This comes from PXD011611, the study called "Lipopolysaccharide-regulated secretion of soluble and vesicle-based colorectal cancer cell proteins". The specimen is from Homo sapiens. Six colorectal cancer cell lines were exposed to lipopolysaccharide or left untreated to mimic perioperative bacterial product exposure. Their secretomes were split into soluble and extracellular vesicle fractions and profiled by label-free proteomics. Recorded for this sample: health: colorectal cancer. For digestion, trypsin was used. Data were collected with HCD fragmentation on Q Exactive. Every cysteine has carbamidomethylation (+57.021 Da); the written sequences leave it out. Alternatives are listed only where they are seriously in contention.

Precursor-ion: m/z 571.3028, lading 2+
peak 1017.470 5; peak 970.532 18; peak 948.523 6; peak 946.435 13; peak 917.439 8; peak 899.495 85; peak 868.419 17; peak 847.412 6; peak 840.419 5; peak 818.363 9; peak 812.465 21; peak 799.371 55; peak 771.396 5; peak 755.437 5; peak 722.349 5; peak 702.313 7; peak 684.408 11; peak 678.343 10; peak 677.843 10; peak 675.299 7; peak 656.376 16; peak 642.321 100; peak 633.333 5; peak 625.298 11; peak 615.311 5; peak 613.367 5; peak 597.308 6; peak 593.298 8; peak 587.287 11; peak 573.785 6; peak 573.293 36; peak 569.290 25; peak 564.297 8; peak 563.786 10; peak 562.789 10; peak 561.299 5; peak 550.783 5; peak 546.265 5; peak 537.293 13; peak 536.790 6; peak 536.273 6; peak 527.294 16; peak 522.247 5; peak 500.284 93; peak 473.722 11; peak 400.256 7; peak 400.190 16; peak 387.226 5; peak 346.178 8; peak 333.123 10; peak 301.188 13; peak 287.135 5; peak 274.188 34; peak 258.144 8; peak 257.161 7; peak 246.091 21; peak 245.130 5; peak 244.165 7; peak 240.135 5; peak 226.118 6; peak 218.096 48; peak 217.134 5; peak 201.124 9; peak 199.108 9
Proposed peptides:
1. RLAADDPEVR (0.90)
Modifications: none | Elemental formula: C47H80N16O17 | Error: +2.0 ppm | Matched intensity: 31% | Organism: Homo sapiens | Measured neutral mass: 1140.591 Da
Assigned peaks: 274.188 -> y2+ +VR, 500.284 -> y4+ +PE, 615.311 -> y5+ +D, 527.294 -> b5+, 642.321 -> b6+ +D, 868.419 -> b8+ +PE, 257.161 -> y2-NH3+, 625.298 -> b6-NH3+, 722.349 -> b7-NH3+, 840.419 -> a8+, 562.789 -> precursor-NH3++